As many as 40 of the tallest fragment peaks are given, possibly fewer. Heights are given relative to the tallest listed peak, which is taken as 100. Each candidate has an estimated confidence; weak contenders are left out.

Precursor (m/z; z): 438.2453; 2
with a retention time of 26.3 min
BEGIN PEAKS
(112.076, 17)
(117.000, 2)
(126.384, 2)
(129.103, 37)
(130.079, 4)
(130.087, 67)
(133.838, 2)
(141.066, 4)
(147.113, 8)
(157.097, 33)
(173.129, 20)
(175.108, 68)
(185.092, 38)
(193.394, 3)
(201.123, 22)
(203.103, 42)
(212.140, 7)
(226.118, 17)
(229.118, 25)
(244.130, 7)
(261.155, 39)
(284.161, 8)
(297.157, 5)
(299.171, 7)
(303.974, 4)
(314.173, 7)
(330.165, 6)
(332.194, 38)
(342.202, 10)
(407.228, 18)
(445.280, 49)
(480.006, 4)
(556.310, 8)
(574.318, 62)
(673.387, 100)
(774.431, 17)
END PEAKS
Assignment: TTVELANK
ID confidence: 0.99
Formula: C37H66N10O14
Monoisotopic mass: 874.4760 Da
Explained intensity: 85%
Taxon: Homo sapiens
Order not shown by the fragments: none
Assigned peaks: 147.113 = y1+ +K | 261.155 = y2+ +N | 332.194 = y3+ +A | 445.280 = y4+ +L | 574.318 = y5+ +E | 673.387 = y6+ +V | 774.431 = y7+ +T | 203.103 = b2+ +TT | 129.103 = y1-H2O+ | 130.087 = y1-NH3+ | 244.130 = y2-NH3+ | 556.310 = y5-H2O+ | 185.092 = b2-H2O+ | 284.161 = b3-H2O+ | 175.108 = a2+ | 173.129 = internal TV-CO | 201.123 = internal TV | 229.118 = internal VE | 299.171 = internal LAN | 314.173 = internal ELA | 330.165 = internal TVE | 342.202 = internal VEL

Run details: The sample derives from Homo sapiens. The method of fragmentation was HCD.